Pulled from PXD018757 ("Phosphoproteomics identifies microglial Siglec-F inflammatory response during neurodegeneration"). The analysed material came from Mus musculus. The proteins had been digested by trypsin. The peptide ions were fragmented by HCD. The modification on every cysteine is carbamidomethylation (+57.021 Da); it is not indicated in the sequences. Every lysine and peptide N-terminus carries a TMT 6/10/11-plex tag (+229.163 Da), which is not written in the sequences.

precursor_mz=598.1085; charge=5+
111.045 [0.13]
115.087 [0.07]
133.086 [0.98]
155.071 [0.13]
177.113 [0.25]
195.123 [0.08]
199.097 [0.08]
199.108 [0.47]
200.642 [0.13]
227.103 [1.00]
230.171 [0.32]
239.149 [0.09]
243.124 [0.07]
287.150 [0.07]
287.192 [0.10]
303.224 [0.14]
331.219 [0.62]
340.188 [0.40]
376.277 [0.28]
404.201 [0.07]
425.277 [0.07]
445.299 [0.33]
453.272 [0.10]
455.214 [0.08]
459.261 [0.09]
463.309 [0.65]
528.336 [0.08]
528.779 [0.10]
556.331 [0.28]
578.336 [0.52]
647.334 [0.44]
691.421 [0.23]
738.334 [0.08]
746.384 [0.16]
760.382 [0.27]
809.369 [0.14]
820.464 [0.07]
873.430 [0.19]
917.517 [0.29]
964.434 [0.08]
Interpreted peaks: 199.11: PE-CO internal | 227.10: PE internal | 230.17: whole tag | 303.22: a1+ | 331.22: b1+ | 340.19: PEL internal | 376.28: y1+ | 445.30: y2-H2O+ | 453.27: PELL internal | 455.21: PELD internal | 459.26: y6++ | 463.31: y2+ | 528.34: a3+ | 528.78: b7++ | 556.33: b3+ | 578.34: y3+ | 647.33: b10-H3PO4++ | 691.42: y4+ | 760.38: b12-H3PO4++ | 809.37: b12++ | 820.46: y5+ | 873.43: b14-H3PO4++ | 917.52: y6+
Likeliest peptide: TPQPCSRPAS(+79.97)PEPELLPELDSK - highly likely, 95%
PTMs: phosphorylation on S10; Chemical formula: C121[13C]8H211N30[15N]2O44PS; Calculated monoisotopic mass: 2985.4924 Da; Error: +4.6 ppm; Matched intensity: 73%; Source protein: Kinesin-like protein KIF1A (Kif1a, P33173); Protein positions: 1528-1549